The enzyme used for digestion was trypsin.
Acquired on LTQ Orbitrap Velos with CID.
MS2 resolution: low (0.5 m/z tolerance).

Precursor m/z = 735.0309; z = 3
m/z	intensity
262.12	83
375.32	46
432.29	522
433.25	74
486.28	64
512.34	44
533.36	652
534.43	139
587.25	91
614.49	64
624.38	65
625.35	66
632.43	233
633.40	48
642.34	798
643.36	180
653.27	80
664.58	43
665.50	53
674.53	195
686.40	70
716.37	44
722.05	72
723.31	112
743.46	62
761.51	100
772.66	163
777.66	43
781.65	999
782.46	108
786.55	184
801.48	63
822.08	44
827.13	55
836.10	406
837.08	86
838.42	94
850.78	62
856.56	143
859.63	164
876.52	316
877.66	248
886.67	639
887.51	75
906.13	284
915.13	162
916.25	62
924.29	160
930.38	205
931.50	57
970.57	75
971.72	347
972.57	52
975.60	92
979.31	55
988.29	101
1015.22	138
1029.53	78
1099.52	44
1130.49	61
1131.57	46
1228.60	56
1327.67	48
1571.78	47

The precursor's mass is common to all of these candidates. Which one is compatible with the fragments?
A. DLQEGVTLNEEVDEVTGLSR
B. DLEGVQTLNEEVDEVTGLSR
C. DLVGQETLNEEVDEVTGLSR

The answer is A.

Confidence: very high
Interpreted peaks:
ion	m/z
y2	262.12
y3	375.32
y4	432.29
y4 13C	433.25
b4	486.28
y5	533.36
y5 13C	534.43
b6-H2O	624.38
b6-NH3	625.35
y6	632.43
y6 13C	633.40
b6	642.34
b6 13C	643.36
b12^2+	664.58
y12-H2O^2+	665.50
y12^2+	674.53
y7	761.51
y14-H2O^2+	772.66
y14^2+	781.65
b14^2+	786.55
y15-H2O^2+	822.08
b15-H2O^2+	827.13
b15^2+	836.10
b8-H2O	838.42
b8	856.56
y16^2+	859.63
y8	876.52
b16^2+	886.67
b17-H2O^2+	906.13
b17^2+ or y17-H2O^2+	915.13
y17^2+	924.29
b9	970.57
b18^2+	971.72
y9	975.60
y18^2+	988.29
b19^2+	1015.22
b10	1099.52
b11	1228.60
b12	1327.67
b14	1571.78